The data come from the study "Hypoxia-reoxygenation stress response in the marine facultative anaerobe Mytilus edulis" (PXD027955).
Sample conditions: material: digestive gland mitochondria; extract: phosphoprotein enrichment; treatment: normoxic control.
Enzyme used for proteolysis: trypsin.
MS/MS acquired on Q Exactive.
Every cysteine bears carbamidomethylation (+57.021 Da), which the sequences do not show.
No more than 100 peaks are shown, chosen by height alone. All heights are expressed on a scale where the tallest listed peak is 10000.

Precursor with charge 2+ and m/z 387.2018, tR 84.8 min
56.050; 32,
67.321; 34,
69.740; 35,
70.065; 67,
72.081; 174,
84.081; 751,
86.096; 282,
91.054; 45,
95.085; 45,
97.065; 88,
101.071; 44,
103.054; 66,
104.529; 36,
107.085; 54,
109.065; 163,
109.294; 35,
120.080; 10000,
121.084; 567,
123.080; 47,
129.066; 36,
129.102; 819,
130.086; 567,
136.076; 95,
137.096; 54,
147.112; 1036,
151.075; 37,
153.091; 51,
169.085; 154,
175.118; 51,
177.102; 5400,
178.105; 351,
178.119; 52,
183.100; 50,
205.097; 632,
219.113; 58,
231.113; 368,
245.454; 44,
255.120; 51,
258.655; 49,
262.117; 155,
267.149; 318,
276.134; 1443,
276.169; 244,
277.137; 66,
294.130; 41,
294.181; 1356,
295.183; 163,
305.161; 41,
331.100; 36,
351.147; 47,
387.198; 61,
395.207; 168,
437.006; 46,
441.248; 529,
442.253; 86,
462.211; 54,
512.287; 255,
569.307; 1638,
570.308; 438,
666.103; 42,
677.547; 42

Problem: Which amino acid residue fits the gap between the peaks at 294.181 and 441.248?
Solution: gap=147.067; residue=phenylalanine (F); residue mass=147.068

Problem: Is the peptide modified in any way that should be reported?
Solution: No modifications to list.

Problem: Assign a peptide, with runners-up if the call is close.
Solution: GFGAFFK (prob. 0.99)

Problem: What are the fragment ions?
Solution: 84.081: imm K-NH3; 101.071: internal GA-CO; 120.080: imm F; 121.084: imm F isotope; 129.066: internal GA; 129.102: y1-H2O; 130.086: y1-NH3; 147.112: y1; 177.102: a2; 178.105: a2 isotope; 205.097: b2; 219.113: internal AF; 262.117: b3; 276.134: internal FGA; 276.169: y2-H2O; 277.137: internal FGA isotope; 294.181: y2; 295.183: y2 isotope; 441.248: y3; 442.253: y3 isotope; 462.211: b5-H2O; 512.287: y4; 569.307: y5; 570.308: y5 isotope

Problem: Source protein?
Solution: IRS-type PTB domain-containing protein (MEDL_20994, A0A8S3RFC9), residues 265 to 271.

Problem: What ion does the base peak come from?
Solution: At m/z 120.080: imm F, corresponding to the immonium ion of phenylalanine.